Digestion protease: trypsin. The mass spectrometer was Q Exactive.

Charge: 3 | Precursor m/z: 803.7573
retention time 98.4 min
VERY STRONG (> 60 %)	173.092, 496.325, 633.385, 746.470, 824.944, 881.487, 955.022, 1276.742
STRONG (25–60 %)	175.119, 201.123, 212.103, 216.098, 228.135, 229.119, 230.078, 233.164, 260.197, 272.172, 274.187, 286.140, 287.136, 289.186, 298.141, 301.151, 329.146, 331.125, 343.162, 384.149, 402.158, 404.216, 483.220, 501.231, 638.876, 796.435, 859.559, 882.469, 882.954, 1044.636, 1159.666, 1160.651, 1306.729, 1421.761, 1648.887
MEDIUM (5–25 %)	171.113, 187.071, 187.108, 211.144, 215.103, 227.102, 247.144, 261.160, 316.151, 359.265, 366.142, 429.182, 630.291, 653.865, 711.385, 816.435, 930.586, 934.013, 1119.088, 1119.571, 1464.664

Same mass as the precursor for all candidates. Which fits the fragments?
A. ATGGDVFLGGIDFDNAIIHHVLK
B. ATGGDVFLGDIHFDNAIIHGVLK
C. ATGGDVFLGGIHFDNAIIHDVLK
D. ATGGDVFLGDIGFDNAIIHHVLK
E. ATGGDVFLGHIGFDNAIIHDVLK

Answer: A
The b and y ions that match come to 23 for A, 12 for B, 14 for C, 21 for D and 12 for E.

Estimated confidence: 99%
Assigned peaks: 260.197 -> y2, 359.265 -> y3, 496.325 -> y4, 633.385 -> y5, 746.470 -> y6, 859.559 -> y7, 930.586 -> y8, 1044.636 -> y9, 1159.666 -> y10, 1306.729 -> y11, 653.865 -> y11++, 1421.761 -> y12, 711.385 -> y12++, 796.435 -> y14++, 1648.887 -> y15, 824.944 -> y15++, 881.487 -> y16++, 955.022 -> y17++, 1119.088 -> y21++, 173.092 -> b2, 287.136 -> b4, 402.158 -> b5, 501.231 -> b6, 816.435 -> y15-NH3++, 212.103 -> b3-H2O, 384.149 -> b5-H2O, 483.220 -> b6-H2O, 630.291 -> b7-H2O, 171.113 -> internal LG, 187.108 -> internal DV-CO, 201.123 -> internal ID-CO, 215.103 -> internal DV, 216.098 -> internal TGG, 228.135 -> internal LGG, 229.119 -> internal ID, 230.078 -> internal DN, 233.164 -> internal FL-CO, 247.144 -> internal VF, 261.160 -> internal FL, 286.140 -> internal GID, 329.146 -> internal GGDV, 331.125 -> internal TGGD, 343.162 -> internal GGID